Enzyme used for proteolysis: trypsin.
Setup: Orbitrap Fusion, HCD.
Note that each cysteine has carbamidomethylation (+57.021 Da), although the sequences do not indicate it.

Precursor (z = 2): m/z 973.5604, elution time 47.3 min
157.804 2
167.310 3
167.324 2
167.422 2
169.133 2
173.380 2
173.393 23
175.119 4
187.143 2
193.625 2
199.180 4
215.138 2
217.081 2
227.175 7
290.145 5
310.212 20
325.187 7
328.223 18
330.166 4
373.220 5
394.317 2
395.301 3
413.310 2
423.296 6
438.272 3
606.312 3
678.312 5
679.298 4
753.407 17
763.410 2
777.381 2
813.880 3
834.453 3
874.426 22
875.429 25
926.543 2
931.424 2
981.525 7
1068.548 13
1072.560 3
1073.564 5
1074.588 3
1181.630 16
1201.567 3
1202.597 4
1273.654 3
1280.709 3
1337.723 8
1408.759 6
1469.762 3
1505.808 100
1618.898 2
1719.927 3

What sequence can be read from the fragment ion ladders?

The precursor ion (m/z 973.5604, charge 2+) has a neutral mass of 1945.106 Da.

y-ion ladder, read starting at the C-terminus, from H2O plus a proton (19.018):
y1 175.119: +156.101 = R
y3 373.220: +198.101 = possibly P + T
y 763.410: +390.190 = a stretch of undetermined residues
y 834.453: +71.043 = A
y 981.525: +147.072 = F
y 1068.548: +87.023 = S
y 1181.630: +113.082 = L/I
y 1280.709: +99.079 = V
y 1337.723: +57.014 = G
y 1408.759: +71.036 = A
y 1505.808: +97.049 = P
y 1618.898: +113.090 = L/I
y 1719.927: +101.029 = T
Whole peptide (MH+) minus the last y ion: 226.19 = a mass that would fit L/I + L/I

We read the b series from the N-terminus, starting from a proton (1.007):
b2 227.175: +226.168 = a mass that would fit L/I + L/I
b3 328.223: +101.048 = T

These singly charged ions give only part of the sequence: (226.168 Da)TLPAGVLSFA(390.190 Da)(198.101 Da)R. I and L are not distinguished.

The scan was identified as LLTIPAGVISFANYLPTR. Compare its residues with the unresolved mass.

226.168 = LL (calculated 226.168)
390.190 = NYL (calculated 390.190)
198.101 = PT (calculated 198.100)
The whole peptide comes to 1945.104 Da, against 1945.106 measured.

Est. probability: 99%
Peak assignments: y1 (175.119), internal LT-CO (187.143), a2 (199.180), internal LT (215.138), b2 (227.175), b3-H2O (310.212), internal PAGV (325.187), b3 (328.223), y3 (373.220), b4-H2O (423.296), internal PAGVI (438.272), y14²⁺ (753.407), y6 (763.410), y7 (834.453), y8 (981.525), y9 (1068.548), y10 (1181.630), y11 (1280.709), y12 (1337.723), y13 (1408.759), y14 (1505.808), y15 (1618.898), y16 (1719.927)
Probably co-isolated: TDLYLADEMFITGTAAEVVPVSSVDDR, charge 3, m/z 972.14; its peaks: b2 (217.081), y2 (290.145), b3 (330.166), b5 (606.312), y8 (874.426), y10 (1072.560)